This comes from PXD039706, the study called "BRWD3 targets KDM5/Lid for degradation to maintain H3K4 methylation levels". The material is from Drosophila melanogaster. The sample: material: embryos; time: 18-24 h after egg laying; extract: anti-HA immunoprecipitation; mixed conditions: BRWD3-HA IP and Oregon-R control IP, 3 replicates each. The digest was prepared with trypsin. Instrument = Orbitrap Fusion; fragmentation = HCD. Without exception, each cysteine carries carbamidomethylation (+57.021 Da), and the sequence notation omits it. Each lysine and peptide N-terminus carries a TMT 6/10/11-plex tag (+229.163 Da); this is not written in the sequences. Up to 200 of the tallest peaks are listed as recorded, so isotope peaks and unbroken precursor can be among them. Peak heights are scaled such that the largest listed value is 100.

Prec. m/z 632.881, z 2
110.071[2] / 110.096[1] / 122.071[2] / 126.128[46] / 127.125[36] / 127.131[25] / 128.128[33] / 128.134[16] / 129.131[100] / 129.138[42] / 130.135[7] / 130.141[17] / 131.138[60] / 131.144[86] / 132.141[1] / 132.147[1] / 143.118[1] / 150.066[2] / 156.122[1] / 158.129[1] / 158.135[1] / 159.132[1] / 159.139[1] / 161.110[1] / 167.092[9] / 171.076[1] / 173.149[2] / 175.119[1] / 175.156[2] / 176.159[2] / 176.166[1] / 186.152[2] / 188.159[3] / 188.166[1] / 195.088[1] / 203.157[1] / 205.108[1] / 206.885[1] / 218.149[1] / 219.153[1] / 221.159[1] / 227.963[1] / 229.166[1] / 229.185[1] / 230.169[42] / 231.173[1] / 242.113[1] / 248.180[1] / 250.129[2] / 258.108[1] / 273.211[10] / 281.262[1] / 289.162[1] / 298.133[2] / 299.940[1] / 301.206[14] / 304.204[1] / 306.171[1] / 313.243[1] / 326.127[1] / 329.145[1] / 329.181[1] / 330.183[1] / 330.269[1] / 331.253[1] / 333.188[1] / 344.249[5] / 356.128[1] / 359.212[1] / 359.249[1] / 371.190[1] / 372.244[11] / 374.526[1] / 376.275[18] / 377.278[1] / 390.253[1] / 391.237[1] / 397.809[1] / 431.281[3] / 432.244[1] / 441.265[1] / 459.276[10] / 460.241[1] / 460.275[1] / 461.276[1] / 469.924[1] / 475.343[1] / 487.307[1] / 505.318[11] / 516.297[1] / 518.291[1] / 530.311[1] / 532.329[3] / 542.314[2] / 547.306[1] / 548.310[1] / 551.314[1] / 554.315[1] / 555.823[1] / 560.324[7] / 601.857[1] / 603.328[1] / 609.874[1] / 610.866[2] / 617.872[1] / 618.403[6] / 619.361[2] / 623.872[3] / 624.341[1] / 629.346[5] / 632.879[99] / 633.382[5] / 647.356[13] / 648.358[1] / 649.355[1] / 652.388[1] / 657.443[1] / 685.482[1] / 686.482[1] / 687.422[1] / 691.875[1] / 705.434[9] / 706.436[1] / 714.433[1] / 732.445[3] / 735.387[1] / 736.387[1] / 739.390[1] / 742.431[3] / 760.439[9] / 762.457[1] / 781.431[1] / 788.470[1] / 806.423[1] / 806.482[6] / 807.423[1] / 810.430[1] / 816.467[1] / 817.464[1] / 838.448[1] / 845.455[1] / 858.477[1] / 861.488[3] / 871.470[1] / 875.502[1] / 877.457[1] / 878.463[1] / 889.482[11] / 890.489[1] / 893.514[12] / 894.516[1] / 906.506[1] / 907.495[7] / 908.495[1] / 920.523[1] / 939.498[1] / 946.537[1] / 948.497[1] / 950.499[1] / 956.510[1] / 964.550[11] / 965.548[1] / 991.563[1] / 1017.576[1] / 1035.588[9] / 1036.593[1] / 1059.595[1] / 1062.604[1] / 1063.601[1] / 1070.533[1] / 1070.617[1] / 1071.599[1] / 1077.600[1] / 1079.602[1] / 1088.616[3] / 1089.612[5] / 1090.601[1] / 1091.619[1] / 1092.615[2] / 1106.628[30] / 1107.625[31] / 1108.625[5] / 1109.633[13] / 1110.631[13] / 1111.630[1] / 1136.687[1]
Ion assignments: 126.128 is reporter, 127.125 is reporter, 127.131 is reporter, 128.128 is reporter, 128.134 is reporter, 129.131 is reporter, 129.138 is reporter, 130.135 is reporter, 130.141 is reporter, 131.138 is reporter, 131.144 is reporter, 132.141 is reporter 13C, 132.147 is reporter 13C, 230.169 is intact tag, 231.173 is intact tag 13C, 273.211 is a1, 301.206 is b1, 344.249 is a2, 359.249 is y1-NH3, 372.244 is b2, 376.275 is y1, 377.278 is y1 13C, 431.281 is a3, 441.265 is b3-H2O, 459.276 is b3, 487.307 is y2-H2O, 505.318 is y2, 532.329 is a4, 542.314 is b4-H2O, 560.324 is b4, 618.403 is y3, 619.361 is a5, 623.872 is precursor-H2O 2+, 629.346 is b5-H2O, 632.879 is precursor 2+, 633.382 is precursor 2+ 13C, 647.356 is b5, 648.358 is b5 13C, 649.355 is b5 13C2, 687.422 is y4-H2O, 705.434 is y4, 706.436 is y4 13C, 732.445 is a6, 742.431 is b6-H2O, 760.439 is b6, 788.470 is y5-H2O, 806.482 is y5, 861.488 is a7, 871.470 is b7-H2O, 875.502 is y6-H2O, 889.482 is b7, 890.489 is b7 13C, 893.514 is y6, 894.516 is y6 13C, 946.537 is y7-H2O, 964.550 is y7, 965.548 is y7 13C
Proposed peptide: AASTSLEK
Conf.: secure
PTMs: only the fixed ones; Elemental formula: C49[13C]8H99N11[15N]2O18; Explained intensity: 79%; Bond coverage: 7 of 7; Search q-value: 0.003